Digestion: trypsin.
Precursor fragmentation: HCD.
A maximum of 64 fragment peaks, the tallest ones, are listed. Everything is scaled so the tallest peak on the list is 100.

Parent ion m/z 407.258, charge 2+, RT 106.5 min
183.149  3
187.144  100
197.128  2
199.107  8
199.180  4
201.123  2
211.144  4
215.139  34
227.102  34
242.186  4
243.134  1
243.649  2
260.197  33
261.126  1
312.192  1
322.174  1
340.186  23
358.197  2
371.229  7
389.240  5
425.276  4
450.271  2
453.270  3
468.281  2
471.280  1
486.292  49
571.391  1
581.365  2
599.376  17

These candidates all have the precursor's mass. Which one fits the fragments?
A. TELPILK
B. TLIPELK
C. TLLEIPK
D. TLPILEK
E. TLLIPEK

B
Matches (b and y ions) = 1 for A, 7 for B, 4 for C, 5 for D and 4 for E.

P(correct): 99%
Marked peaks:
m/z 187.144: a2
m/z 486.292: y4
m/z 215.139: b2
m/z 227.102: int(PE)
m/z 260.197: y2
m/z 340.186: int(IPE)
m/z 599.376: y5
m/z 199.107: int(PE-28)
m/z 371.229: y3-18
m/z 389.240: y3
m/z 211.144: int(IP)
m/z 242.186: y2-18
m/z 425.276: b4
m/z 453.270: int(LIPE)
m/z 183.149: int(IP-28)
m/z 581.365: y5-18
m/z 468.281: y4-18
m/z 197.128: b2-18
m/z 243.649: y4^2+
m/z 243.134: int(EL)
m/z 322.174: int(IPE-18)